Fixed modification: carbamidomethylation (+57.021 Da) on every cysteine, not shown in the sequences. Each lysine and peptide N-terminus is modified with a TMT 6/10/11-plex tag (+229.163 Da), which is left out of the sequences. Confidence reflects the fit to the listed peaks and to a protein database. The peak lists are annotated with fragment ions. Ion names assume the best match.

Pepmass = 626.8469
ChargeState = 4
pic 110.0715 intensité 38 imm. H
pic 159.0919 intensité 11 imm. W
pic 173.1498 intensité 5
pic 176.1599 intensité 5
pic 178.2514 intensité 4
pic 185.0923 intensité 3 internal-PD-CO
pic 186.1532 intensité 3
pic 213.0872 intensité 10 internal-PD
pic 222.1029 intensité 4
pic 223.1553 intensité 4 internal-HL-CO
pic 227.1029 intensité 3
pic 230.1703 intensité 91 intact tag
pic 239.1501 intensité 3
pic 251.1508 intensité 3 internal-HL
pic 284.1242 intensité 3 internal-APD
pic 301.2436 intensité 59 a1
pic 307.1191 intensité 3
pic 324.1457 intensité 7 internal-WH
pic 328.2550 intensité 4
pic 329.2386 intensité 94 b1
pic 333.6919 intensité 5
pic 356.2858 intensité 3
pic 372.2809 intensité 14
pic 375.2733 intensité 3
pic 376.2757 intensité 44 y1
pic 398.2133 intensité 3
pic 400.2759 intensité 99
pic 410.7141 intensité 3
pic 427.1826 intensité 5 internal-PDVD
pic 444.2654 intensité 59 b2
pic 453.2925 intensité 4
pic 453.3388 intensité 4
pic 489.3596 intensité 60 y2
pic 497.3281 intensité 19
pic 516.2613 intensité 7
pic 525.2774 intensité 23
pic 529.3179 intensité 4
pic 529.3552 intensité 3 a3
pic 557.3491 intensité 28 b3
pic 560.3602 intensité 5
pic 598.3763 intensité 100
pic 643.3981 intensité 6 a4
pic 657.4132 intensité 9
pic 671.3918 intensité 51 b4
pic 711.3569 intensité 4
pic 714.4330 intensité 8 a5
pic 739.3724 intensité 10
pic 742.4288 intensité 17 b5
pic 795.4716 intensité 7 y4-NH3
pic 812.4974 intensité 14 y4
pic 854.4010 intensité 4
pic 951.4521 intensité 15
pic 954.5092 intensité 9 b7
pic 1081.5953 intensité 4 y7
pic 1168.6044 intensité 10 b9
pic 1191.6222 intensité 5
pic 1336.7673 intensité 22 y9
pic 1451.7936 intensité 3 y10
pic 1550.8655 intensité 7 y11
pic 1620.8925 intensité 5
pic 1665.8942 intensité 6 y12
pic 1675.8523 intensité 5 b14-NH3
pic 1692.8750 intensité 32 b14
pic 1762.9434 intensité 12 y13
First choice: VDINAPDVDVRGPDWHLK (confident, 99%)
Formula: C107[13C]8H180N28[15N]2O32 | Calculated monoisotopic mass: 2503.3589 Da | Mass error: -0.2 ppm | Bond coverage: 13 of 17 | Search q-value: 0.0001 | Protein's organism: Homo sapiens | Observed mass: 2503.358 Da | Order not fixed by the main ion series: V10-R11, G12-D14, W15-H16

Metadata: Sample source (organism): Homo sapiens. Recorded for this sample: material: secretome (cell culture supernatant). The proteins were cleaved with trypsin. The instrument in this experiment was Q Exactive.